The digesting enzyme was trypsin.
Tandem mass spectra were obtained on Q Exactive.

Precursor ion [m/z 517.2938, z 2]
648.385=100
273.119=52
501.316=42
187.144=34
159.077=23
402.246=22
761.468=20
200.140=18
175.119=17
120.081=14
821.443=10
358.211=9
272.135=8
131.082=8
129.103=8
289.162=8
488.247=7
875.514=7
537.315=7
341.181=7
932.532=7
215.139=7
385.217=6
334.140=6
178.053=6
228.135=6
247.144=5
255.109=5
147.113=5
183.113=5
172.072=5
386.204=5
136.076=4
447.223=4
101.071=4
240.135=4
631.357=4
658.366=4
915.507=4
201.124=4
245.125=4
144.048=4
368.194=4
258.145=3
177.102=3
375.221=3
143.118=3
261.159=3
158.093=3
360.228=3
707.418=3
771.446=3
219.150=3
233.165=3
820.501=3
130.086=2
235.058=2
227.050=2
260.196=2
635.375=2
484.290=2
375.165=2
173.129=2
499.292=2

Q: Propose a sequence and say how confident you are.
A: TGNIFVLNR
Match confidence: confident, 99%

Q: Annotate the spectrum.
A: 120.081 (imm(F)) | 131.082 (a2) | 158.093 (y1-NH3) | 159.077 (b2) | 172.072 (int GN) | 175.119 (y1) | 200.140 (int NI-CO) | 219.150 (int FV-CO) | 228.135 (int NI) | 233.165 (int IF-CO) | 245.125 (a3) | 247.144 (int FV) | 255.109 (b3-H2O) | 261.159 (int IF) | 272.135 (y2-NH3) | 273.119 (b3) | 289.162 (y2) | 358.211 (a4) | 360.228 (int IFV) | 368.194 (b4-H2O) | 385.217 (y3-NH3) | 386.204 (b4) | 402.246 (y3) | 484.290 (y4-NH3) | 501.316 (y4) | 631.357 (y5-NH3) | 648.385 (y5) | 761.468 (y6) | 875.514 (y7) | 915.507 (y8-NH3) | 932.532 (y8)

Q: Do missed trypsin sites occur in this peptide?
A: None.